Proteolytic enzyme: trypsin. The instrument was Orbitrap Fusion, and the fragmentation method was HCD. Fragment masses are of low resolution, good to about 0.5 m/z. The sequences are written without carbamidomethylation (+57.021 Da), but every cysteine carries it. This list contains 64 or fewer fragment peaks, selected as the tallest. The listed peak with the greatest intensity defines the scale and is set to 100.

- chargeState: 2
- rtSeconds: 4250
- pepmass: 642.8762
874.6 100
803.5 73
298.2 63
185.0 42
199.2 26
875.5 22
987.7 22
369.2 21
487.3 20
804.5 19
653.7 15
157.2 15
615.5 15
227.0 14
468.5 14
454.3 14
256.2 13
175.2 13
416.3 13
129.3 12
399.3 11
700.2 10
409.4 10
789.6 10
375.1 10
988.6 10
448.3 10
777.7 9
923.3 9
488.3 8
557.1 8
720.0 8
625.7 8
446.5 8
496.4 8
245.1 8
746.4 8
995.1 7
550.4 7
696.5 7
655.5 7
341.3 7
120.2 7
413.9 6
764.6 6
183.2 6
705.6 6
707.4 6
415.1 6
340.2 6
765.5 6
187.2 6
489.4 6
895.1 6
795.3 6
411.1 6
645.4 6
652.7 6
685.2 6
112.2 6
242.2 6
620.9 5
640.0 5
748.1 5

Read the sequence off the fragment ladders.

The precursor m/z of 642.8762 at charge 2+ translates to a neutral mass of 1283.738 Da.

y ladder as read from the C-terminus, with water plus a proton (19.018) as the base:
y1 175.2: +156.2 = R
y(n) 416.3: +241.1 = possibly K/Q + L/I
y(n) 487.3: +71.0 = A
y(n) 615.5: +128.2 = K/Q
y(n) 746.4: +130.9 = M
y(n) 803.5: +57.1 = G
y(n) 874.6: +71.1 = A
y(n) 987.7: +113.1 = L/I
From the final y ion to the full peptide (MH+): 297.0 = possibly C(+57.02) + H

b ladder (N-terminus first), start = proton (1.007):
b2 185.0: +184.0 = possibly A + L/I, or P + S
b3 298.2: +113.2 = L/I

Combined: [gap 184.0]LLAGM(K/Q)A[gap 241.1]R. These steps give only the mass of each gap. L = Leu or Ile.

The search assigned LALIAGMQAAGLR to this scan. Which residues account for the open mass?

184.0 Da is LA, whose residues add up to 184.121.
241.1 Da is AGL, whose residues add up to 241.143.
Whole peptide: calculated 1283.738 Da, measured 1283.738.

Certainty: 0.99
Matched peaks: 157.2 a2 or y1-H2O, 175.2 y1, 185.0 b2, 298.2 b3, 399.3 y4-NH3, 416.3 y4, 454.3 a5, 487.3 y5, 488.3 y5+i, 615.5 y6, 746.4 y7, 803.5 y8, 804.5 y8+i, 874.6 y9, 875.5 y9+i, 987.7 y10, 988.6 y10+i